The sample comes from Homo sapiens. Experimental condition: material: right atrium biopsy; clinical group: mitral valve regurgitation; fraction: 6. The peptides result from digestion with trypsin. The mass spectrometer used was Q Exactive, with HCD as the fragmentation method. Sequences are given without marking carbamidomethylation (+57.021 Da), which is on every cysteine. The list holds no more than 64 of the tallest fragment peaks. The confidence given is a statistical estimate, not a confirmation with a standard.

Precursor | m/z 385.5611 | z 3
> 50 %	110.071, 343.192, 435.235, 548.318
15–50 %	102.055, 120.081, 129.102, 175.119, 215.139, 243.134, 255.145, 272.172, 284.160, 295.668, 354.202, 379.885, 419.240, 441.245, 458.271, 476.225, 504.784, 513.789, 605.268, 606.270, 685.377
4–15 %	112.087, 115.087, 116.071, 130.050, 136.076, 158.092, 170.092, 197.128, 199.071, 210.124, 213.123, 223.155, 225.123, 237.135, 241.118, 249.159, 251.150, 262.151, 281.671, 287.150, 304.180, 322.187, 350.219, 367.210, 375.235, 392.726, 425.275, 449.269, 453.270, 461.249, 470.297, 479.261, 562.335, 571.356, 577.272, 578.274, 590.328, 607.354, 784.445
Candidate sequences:
#1 KELVHLYPR | 99%
Elemental formula: C54H87N15O13
Monoisotopic mass: 1153.6608 Da
Intensity explained: 71%
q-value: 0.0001
Source protein: Serine--tRNA ligase, mitochondrial (SARS2, Q9NP81)
Neutral mass: 1153.661 Da
Annotated peaks:
ion	m/z
y1+ +R	175.119
y2+ +P	272.172
y3+ +Y	435.235
y4+ +L	548.318
y5+ +H	685.377
y5++	343.192
y6+ +V	784.445
y6++	392.726
y6+++	262.151
y7++ +L	449.269
y8++ +E	513.789
b4+	470.297
b5+ +H	607.354
b5++	304.180
y1-NH3+	158.092
y2-NH3+	255.145
y8-H2O++	504.784
b2-NH3+	241.118
b3-NH3+	354.202
b4-NH3+	453.270
b5-NH3+	590.328
b5-NH3++	295.668
precursor-NH3+++	379.885
internal EL-CO	215.139
internal HL-CO	223.155
internal EL-H2O	225.123
internal VH	237.135
internal EL	243.134
internal HL	251.150
internal LVH	350.219
internal ELVH	479.261
immonium E	102.055
immonium H	110.071
immonium R-NH3	112.087
immonium Y	136.076